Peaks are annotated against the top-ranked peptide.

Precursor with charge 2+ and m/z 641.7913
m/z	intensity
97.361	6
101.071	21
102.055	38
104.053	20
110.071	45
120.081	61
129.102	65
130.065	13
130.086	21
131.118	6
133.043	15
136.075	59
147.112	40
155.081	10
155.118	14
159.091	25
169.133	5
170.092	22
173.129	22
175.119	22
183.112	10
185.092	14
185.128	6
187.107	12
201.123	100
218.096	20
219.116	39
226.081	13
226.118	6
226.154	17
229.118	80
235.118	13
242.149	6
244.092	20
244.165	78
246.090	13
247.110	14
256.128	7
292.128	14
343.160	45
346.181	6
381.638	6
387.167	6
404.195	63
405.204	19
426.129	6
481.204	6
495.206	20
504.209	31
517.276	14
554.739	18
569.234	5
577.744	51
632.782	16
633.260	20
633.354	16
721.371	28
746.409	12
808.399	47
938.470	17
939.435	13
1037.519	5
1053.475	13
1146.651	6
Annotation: 102.055 is imm. E | 104.053 is imm. M | 120.081 is imm. F | 129.102 is y1-H2O | 130.086 is y1-NH3 | 133.043 is imm. C(cam) | 147.112 is y1 | 201.123 is a2 | 218.096 is int. NM-CO | 226.081 is int. EN-H2O | 226.154 is y2-H2O | 229.118 is b2 | 244.092 is int. EN | 244.165 is y2 | 246.090 is int. NM | 292.128 is int. SGF | 343.160 is b3 | 387.167 is y3-NH3 | 404.195 is y3 | 517.276 is y4 | 632.782 is precursor-NH3++ | 721.371 is y6 | 808.399 is y7 | 939.435 is y8 | 1053.475 is y9
Candidate: VENMSGFIC(+57.02)PK selected as M+1
Confidence: 80%
Alternatives: VEN(+0.98)MSGFIC(+57.02)PK [10%]
Precursor neutral mass: 1281.568 Da (M+1 peak)

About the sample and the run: Source species: Homo sapiens. Experimental condition: clinical group: rheumatoid arthritis; material: CD14+ monocytes; treatment: tocilizumab; time: 4 months; method: LC-MS/MS Q Exactive. Fragmentation used: HCD.